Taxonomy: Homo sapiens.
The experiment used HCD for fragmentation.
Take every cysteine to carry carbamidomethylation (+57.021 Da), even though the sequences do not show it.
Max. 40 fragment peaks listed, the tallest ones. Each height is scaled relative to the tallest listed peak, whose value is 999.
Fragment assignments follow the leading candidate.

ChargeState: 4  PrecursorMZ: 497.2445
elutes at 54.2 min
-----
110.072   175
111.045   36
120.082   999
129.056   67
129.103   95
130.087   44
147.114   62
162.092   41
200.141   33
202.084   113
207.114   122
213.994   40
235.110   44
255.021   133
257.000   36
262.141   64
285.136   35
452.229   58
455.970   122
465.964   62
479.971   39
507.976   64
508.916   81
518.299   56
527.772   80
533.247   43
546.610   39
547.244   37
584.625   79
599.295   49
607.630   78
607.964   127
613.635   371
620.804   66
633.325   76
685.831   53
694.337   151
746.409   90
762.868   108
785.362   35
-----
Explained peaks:
y1 +K 147.114
y2 +D 262.141
y4 +QK 518.299
y5 +D 633.325
y6 +L 746.409
y9 2+ +NGH 527.772
y11 2+ +AD 620.804
y12 2+ +F 694.337
y13 2+ +H 762.868
y13 3+ 508.916
y14 3+ +L 546.610
y15 3+ +N 584.625
y16 3+ +S 613.635
b2 +FS 235.110
b5 +NLH 599.295
y1-H2O 129.103
y1-NH3 130.087
y12-NH3 2+ 685.831
a2 207.114
internal-SN 202.084
internal-HF 285.136
internal-SNLH 452.229
immonium H 110.072
immonium F 120.082
Best hit: FSNLHFADNGHLDQKDK
Est. probability: 99%
Chemical formula: C87H128N26O28
Theoretical neutral mass: 1984.9391 Da
Explained intensity: 76%
Cleavages seen: 12 of 16
From protein: PiggyBac transposable element-derived protein 1 (PGBD1, Q96JS3)
Observed mass: 1984.949 Da